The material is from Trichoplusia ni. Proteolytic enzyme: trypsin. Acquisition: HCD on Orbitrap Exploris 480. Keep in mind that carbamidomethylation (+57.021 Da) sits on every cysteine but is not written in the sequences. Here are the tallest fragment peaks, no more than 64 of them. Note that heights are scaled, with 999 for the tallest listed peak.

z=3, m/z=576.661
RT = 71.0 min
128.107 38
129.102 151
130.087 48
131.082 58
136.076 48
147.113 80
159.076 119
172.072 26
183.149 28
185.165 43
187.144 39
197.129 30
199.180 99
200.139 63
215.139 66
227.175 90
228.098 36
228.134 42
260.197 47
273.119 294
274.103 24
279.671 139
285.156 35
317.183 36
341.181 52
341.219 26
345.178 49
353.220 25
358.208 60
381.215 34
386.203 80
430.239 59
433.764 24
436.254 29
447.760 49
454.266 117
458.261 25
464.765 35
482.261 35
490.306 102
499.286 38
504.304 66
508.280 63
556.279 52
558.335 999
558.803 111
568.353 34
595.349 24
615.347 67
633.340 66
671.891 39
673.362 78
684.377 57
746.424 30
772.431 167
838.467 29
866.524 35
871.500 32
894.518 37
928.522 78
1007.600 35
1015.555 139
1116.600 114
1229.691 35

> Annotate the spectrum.
| m/z | ion |
|---|---|
| 129.102 | y1-H2O |
| 130.087 | y1-NH3 |
| 131.082 | a2 |
| 147.113 | y1 |
| 159.076 | b2 |
| 172.072 | GN internal |
| 187.144 | LT-CO internal |
| 197.129 | LT-H2O internal |
| 199.180 | LL-CO internal |
| 200.139 | NL-CO internal |
| 215.139 | LT internal |
| 227.175 | LL internal |
| 228.134 | NL internal |
| 273.119 | b3 |
| 279.671 | y5^2 |
| 285.156 | GNL internal |
| 341.219 | NLL internal |
| 345.178 | TSGV internal |
| 358.208 | a4 |
| 386.203 | b4 |
| 436.254 | y8^2 |
| 464.765 | y9^2 |
| 482.261 | b5-NH3 |
| 499.286 | b5 |
| 508.280 | y10^2 |
| 558.335 | y5 |
| 558.803 | y11^2 |
| 595.349 | b6-NH3 |
| 615.347 | y12^2 |
| 671.891 | y13^2 |
| 673.362 | y6 |
| 772.431 | y7 |
| 871.500 | y8 |
| 928.522 | y9 |
| 1015.555 | y10 |
| 1116.600 | y11 |
| 1229.691 | y12 |

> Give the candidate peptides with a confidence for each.
1) TGNLLLTSGVVDPRTGK (99%)